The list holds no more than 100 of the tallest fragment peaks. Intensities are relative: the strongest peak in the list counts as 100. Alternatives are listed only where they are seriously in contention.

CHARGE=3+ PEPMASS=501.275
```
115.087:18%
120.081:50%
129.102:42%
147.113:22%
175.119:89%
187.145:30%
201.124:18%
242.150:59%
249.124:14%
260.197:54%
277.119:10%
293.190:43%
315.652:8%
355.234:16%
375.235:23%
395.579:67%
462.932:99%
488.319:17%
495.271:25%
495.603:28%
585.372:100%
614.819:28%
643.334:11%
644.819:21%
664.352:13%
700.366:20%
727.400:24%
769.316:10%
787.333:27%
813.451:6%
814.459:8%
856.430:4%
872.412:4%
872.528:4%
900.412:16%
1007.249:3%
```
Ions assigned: y1 +R 175.119 | y3 +TV 375.235 | y4 +I 488.319 | y5 +P 585.372 | y5++ 293.190 | y8 +SSI 872.528 | y10+++ +RR 395.579 | y12+++ +SD 462.932 | b5++ 315.652 | b11++ 614.819 | b12++ +V 664.352 | b7-NH3 787.333 | b8-NH3 900.412 | precursor-H2O+++ 495.271 | precursor-NH3+++ 495.603 | internal-SI 201.124
What it could be:
- DSDRRSSIPITVR [confident, 99%]
Modified residues: none
Chemical formula: C61H108N22O22
Theoretical neutral mass: 1500.8009 Da
Protein match: DNA replication licensing factor MCM5 (Mcm5, P49718)
Species: Mus musculus
Observed mass: 1500.803 Da
Order taken from the database: S2-D3, S6-I8

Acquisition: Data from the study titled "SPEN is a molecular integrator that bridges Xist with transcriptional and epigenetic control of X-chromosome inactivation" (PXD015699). The sample is from Mus musculus. Sample details: material: nuclear extract; extract: GFP-trap immunoprecipitate. Digestion: trypsin. MS2 spectra: HCD, acquired on Q Exactive HF-X.